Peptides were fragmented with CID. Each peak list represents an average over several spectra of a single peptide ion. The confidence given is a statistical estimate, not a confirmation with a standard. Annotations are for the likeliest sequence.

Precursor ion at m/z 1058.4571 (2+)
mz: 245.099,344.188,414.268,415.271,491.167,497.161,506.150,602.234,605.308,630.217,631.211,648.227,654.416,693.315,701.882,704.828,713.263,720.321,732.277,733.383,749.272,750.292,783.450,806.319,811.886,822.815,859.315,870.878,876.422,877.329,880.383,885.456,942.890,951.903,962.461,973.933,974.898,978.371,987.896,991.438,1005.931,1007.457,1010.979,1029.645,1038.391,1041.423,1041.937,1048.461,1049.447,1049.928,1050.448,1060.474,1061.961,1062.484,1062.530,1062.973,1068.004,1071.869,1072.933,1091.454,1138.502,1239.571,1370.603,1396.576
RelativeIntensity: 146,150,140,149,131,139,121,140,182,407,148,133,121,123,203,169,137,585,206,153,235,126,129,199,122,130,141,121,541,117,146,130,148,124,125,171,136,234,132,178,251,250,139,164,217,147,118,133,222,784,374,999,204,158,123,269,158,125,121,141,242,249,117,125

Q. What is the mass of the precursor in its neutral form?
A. Multiplying (m/z − 1.00728) by 2 gives a neutral mass of 2114.900 Da.

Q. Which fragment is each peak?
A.
  605.308 y5
  720.321 y6
  876.422 y8
  991.438 y9
  1138.502 y10
  1239.571 y11
  870.878 y16²⁺
  648.227 b6
  749.272 b7
  877.329 b8
  978.371 b9
  1396.576 b13
  1005.931 y18-H2O²⁺
  630.217 b6-H2O
  631.211 b6-NH3
  859.315 b8-H2O
  1049.447 precursor-H2O²⁺
  1049.928 precursor-NH3²⁺

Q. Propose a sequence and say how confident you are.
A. SQC[Carbamidomethyl]NSATQTFDGVDLMGER (0.99)

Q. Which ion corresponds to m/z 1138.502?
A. m/z 1138.502 is due to y10, that is, the last 10 residues (FDGVDLMGER), charge 1+.

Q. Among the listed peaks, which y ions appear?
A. y5, y6, y8, y9, y10, y11 and y16.

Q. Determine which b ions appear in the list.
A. b6, b7, b8, b9 and b13.